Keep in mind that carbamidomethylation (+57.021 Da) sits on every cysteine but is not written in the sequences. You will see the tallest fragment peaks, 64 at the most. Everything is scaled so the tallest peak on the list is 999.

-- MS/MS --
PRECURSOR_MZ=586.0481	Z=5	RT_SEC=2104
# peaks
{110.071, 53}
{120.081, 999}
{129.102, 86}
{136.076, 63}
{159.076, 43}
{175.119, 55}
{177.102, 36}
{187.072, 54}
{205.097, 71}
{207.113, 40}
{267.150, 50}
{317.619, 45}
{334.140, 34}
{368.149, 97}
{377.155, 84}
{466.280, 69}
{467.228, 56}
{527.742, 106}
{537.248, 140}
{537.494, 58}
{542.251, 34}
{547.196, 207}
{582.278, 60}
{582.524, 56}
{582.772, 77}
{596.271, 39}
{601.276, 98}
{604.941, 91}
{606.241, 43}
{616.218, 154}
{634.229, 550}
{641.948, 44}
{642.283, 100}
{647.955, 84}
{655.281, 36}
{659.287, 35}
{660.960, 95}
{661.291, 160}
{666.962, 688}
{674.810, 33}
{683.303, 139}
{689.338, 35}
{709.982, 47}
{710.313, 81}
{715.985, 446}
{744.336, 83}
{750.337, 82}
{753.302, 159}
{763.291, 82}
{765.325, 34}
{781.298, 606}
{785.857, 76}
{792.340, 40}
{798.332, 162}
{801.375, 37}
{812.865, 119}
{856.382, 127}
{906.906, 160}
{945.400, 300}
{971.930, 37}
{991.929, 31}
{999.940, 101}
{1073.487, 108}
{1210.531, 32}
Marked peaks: imm. H (110.071) | imm. F (120.081) | imm. Y (136.076) | b2 2+ (159.076) | y1 (175.119) | int. FG-CO (177.102) | int. GE (187.072) | int. FG (205.097) | b5 2+ (317.619) | int. FGE (334.140) | y3 (467.228) | y8 2+ (537.248) | y12 3+ (542.251) | b4 (547.196) | y4 (596.271) | y14 3+ (604.941) | b5-H2O (616.218) | b5 (634.229) | y15 3+ (647.955) | y16 3+ (666.962) | y5 (683.303) | b17 3+ (710.313) | y17 3+ (715.985) | y11 2+ (744.336) | a6 (753.302) | b6-H2O (763.291) | b6 (781.298) | y6 (798.332) | y12 2+ (812.865) | y13 2+ (856.382) | y14 2+ (906.906) | y7 (945.400) | y16 2+ (999.940) | y8 (1073.487)
Matches:
  CRDDSFFGETSHNYHKFDSEYER	confident
PTMs: only the fixed ones; Elemental formula: C126H172N36O44S; Calculated mass: 2925.2049 Da; Intensity explained: 77%; Cleavages seen: 17 of 22; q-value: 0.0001; Protein match: Matrin-3 (MATR3, P43243); Organism: Homo sapiens; Precursor neutral mass: 2925.204 Da

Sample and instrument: The material is from Homo sapiens. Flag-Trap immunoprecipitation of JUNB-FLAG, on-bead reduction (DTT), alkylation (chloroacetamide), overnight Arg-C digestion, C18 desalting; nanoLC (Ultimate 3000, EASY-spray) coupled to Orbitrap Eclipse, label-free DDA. Experimental condition: strain: HAP1; material: cells; genotype: ADO knockout, transfected with JUNB-FLAG plasmid; health: chronic myelogenous leukemia derived cell line; treatment: non-targeting control siRNA; dose: 25 nM siRNA; medium: IMDM; extract: JUNB-FLAG immunoprecipitation (Flag-Trap), Arg-C digest. Instrument: Orbitrap Eclipse (fragmentation by HCD).